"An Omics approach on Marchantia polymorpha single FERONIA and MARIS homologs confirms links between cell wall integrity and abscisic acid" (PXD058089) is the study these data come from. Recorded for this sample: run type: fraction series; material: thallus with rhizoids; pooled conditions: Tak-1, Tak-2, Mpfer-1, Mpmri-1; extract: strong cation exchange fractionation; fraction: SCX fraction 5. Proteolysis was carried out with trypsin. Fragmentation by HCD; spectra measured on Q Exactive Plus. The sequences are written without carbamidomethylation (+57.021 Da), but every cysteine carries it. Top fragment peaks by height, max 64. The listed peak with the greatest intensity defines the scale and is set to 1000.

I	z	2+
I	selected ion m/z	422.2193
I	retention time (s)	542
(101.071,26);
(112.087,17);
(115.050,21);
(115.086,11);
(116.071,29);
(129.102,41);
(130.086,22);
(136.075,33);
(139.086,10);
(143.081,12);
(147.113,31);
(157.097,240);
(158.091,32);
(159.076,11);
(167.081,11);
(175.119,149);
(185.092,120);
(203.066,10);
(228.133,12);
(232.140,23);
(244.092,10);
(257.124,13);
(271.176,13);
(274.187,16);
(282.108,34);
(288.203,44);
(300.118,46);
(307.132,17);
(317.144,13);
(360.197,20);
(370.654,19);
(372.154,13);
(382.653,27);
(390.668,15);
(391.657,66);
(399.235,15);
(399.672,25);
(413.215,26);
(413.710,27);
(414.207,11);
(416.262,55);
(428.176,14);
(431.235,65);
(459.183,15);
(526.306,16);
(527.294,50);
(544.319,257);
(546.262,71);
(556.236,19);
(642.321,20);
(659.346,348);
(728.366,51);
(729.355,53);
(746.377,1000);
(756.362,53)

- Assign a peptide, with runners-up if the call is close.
  PSDQQLR, 99%

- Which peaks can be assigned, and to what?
  101.071 is Q immonium; 112.087 is R-NH3 immonium; 157.097 is a2; 158.091 is y1-NH3; 167.081 is b2-H2O; 175.119 is y1; 185.092 is b2; 203.066 is int. SD; 244.092 is int. DQ; 257.124 is int. QQ; 271.176 is y2-NH3; 282.108 is b3-H2O; 288.203 is y2; 300.118 is b3; 372.154 is int. DQQ; 399.235 is y3-NH3; 413.215 is precursor-H2O(2+); 413.710 is precursor-NH3(2+); 416.262 is y3; 428.176 is b4; 459.183 is int. SDQQ; 526.306 is y4-H2O; 527.294 is y4-NH3; 544.319 is y4; 556.236 is b5; 642.321 is y5-NH3; 659.346 is y5; 728.366 is y6-H2O; 729.355 is y6-NH3; 746.377 is y6

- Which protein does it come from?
  RAF-like serine/threonine-protein kinase PRAF (PRAF, A0A2R6XIK6), residues 181 to 187.

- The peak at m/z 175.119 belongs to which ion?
  You are looking at y1 at m/z 175.119, which corresponds to the last residue (R), charge 1+.

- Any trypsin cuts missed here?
  The peptide contains none.